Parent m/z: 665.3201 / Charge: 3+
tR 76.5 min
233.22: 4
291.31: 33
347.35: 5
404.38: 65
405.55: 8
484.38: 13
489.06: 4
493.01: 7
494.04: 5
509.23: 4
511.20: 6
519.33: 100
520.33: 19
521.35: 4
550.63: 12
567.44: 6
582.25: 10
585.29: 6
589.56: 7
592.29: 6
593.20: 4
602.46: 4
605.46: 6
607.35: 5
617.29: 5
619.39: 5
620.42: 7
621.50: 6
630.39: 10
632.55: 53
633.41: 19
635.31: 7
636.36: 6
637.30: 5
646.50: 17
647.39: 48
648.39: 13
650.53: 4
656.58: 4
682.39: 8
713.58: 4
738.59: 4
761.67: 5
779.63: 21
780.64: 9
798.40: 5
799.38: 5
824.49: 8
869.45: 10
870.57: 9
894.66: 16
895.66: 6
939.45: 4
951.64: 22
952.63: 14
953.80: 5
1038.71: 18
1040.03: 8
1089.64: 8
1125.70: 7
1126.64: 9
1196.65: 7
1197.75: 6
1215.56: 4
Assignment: (+144.10)-RNS(+79.97)SEASSGDFLDLK(+144.10)
Assignment confidence: favoured
Other contenders: (+144.10)-RNSS(+79.97)EASSGDFLDLK(+144.10), outside chance; (+144.10)-RNSSEAS(+79.97)SGDFLDLK(+144.10), outside chance
Same sequence; the site is what is uncertain.
Protein: Jupiter microtubule associated homolog 1 (JPT1, Q9UK76) | Protein positions: 85-99 | Protein's organism: Homo sapiens | Precursor neutral mass: 1992.938 Da
Peak identities (best match): y3 (519.33); y2 (404.38); y4 (632.55); y1 (291.31); y7 (951.64); y5 (779.63); y3+i (520.33); y4+i (633.41); y8 (1038.71); y6 (894.66); y7+i (952.63); b3-H3PO4 (484.38); b9²⁺ (550.63); b3 (582.25); b6 (869.45); y5+i (780.64); y2+i (405.55); y9 (1125.70); y10 (1196.65); y6+i (895.66); y10+i (1197.75); b5 (798.40); b7-NH3 (939.45); b12²⁺ (738.59); b10 (1215.56)

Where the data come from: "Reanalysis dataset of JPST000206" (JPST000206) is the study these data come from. Species sampled: Homo sapiens. Quantitative phosphoproteomics comparing a metastatic clone of the colorectal cancer cell line HCT116 with its non-metastatic parent clone. IMAC phosphopeptide enrichment, iTRAQ labelling (metastatic 116/117, parent 114/115), SCX fractionation, reversed-phase LC-MS/MS on LTQ Orbitrap Velos with HCD or CID fragmentation. Conditions of this sample: strain: HCT116; material: cells; extract: IMAC phosphopeptide enrichment; itraq mix: metastatic clone (116, 117) and non-metastatic parent clone (114, 115). The protein sample was treated with trypsin for digestion. MS instrument: LTQ Orbitrap Velos. Fragment tolerance: 0.5 m/z.